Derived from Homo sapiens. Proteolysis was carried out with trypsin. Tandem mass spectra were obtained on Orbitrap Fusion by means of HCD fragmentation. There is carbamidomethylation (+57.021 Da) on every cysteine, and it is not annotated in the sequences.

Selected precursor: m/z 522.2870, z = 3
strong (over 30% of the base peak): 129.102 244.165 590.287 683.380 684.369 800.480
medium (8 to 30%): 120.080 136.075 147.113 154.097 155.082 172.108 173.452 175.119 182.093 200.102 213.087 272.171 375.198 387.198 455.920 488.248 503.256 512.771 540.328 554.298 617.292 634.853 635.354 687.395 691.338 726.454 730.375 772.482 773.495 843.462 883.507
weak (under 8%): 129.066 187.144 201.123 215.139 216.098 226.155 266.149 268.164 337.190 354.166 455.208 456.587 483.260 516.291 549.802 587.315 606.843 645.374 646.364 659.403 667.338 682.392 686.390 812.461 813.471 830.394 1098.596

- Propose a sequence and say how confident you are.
  QAPGLSQAKPSLPDR
How sure: 0.99

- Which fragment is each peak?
  172.108: a2, 175.119: y1, 182.093: b2-H2O, 200.102: b2, 268.164: internal PGL, 387.198: y3, 455.920: y13 3+, 483.260: y4-NH3, 516.291: prec-H2O 3+, 549.802: y10 2+, 554.298: b6, 587.315: y5, 634.853: y12 2+, 635.354: y12 2+ isotope, 667.338: y6-NH3, 683.380: y13 2+, 684.369: y6, 812.461: y7, 883.507: y8, 1098.596: y10